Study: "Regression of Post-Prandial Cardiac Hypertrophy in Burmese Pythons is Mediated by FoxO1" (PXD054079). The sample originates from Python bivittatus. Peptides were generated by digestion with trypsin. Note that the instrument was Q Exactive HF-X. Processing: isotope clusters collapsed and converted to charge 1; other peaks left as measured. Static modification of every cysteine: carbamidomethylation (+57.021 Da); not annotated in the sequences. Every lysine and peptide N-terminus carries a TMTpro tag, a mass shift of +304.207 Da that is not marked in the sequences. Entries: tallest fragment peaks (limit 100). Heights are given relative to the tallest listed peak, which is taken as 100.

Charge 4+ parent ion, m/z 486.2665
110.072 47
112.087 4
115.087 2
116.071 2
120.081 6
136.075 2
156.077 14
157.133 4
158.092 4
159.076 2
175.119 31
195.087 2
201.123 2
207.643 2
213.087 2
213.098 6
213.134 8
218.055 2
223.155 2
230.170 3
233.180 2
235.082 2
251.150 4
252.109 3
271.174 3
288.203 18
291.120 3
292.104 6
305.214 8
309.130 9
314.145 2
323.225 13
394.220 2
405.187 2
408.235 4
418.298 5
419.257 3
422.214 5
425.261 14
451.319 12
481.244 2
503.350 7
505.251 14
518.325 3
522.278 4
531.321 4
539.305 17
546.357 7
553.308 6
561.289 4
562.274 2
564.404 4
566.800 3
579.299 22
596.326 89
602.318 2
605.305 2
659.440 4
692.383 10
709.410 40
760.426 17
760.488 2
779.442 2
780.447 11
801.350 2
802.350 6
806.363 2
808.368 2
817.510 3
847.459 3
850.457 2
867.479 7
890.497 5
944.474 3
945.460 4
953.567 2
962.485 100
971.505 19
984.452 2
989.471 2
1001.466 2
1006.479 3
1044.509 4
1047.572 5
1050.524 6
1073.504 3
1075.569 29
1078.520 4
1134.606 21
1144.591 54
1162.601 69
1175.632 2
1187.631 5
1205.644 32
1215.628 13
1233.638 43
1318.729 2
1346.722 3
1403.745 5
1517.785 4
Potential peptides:
1) SRPDSDLSALGNHLR (0.99)
Modified residues: only the fixed ones
Calculated mass: 1941.0353 Da
Precursor mass error: +0.8 ppm
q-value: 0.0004
Precursor neutral mass: 1941.037 Da
Fragment annotation: {"110.07": "imm. H", "112.09": "imm. R-17", "158.09": "y1-17", "159.08": "int SA", "175.12": "y1", "201.12": "int LS", "213.09": "int PD", "213.13": "y3^2", "223.16": "int HL-28", "251.15": "int HL", "252.11": "int NH", "271.17": "y2-17", "288.20": "y2", "305.21": "cleaved tag", "309.13": "int GNH", "408.24": "y3-17", "422.21": "int LGNH", "425.26": "y3", "522.28": "y4-17", "531.32": "b2-17", "539.31": "y4", "579.30": "y5-17", "596.33": "y5", "692.38": "y6-17", "709.41": "y6", "760.43": "b4", "780.45": "y7", "847.46": "b5", "850.46": "y8-17", "867.48": "y8", "944.47": "b6-18", "945.46": "b6-17", "962.49": "b6", "1047.57": "a7", "1075.57": "b7", "1134.61": "a8", "1144.59": "b8-18", "1162.60": "b8", "1205.64": "a9", "1215.63": "b9-18", "1233.64": "b9", "1318.73": "a10", "1346.72": "b10", "1403.75": "b11", "1517.79": "b12"}